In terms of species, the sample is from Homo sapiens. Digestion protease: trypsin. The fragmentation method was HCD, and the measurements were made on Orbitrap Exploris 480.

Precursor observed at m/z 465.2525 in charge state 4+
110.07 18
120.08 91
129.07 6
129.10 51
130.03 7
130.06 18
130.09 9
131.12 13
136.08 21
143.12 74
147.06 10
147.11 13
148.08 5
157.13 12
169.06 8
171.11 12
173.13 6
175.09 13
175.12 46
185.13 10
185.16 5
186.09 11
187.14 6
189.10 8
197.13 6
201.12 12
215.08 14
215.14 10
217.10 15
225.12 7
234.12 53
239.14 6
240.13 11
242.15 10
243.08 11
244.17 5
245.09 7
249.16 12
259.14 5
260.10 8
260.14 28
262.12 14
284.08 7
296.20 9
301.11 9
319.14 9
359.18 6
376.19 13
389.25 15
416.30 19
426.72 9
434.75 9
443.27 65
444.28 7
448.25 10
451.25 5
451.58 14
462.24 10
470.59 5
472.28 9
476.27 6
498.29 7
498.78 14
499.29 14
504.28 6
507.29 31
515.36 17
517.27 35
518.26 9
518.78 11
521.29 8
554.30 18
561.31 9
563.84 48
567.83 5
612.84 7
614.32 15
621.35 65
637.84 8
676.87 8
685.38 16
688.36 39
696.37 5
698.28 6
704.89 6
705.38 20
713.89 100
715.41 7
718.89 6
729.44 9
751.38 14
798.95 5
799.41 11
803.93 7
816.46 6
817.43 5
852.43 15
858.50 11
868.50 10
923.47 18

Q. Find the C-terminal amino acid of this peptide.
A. Arginine, written R.

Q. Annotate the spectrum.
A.
  175.12 y1 +R
  389.25 y3 +LT
  504.28 y4 +D
  443.27 y7++ +PKR
  507.29 y8++ +Q
  563.84 y9++ +I
  621.35 y10++ +D
  685.38 y11++ +Q
  713.89 y12++ +G
  476.27 y12+++
  798.95 y14++ +GI
  262.12 b2 +NF
  319.14 b3 +G
  259.14 y2-NH3
  868.50 y7-NH3
  434.75 y7-NH3++
  498.29 y8-H2O++
  498.78 y8-NH3++
  612.84 y10-NH3++
  676.87 y11-NH3++
  704.89 y12-H2O++
  705.38 y12-NH3++
  245.09 b2-NH3
  234.12 a2
  143.12 int. GI-CO
  171.11 int. GI
  186.09 int. GQ
  187.14 int. LT-CO
  197.13 int. LT-H2O
  215.14 int. LT
  242.15 int. IQ
  301.11 int. GQD
  120.08 imm. F

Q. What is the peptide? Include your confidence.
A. NFGIGQDIQPKRDLTR
Conf.: high

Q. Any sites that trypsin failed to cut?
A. 2 in total, after K11 and R12.

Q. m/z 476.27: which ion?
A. The peak at m/z 476.27 belongs to y12+++, i.e. the last 12 residues (GQDIQPKRDLTR), charge 3+.

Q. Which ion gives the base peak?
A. The m/z 713.89 peak is y12++, meaning the last 12 residues (GQDIQPKRDLTR), charge 2+.

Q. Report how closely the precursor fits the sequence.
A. m/z calculated: 465.2537. Resulting error: -2.6 ppm.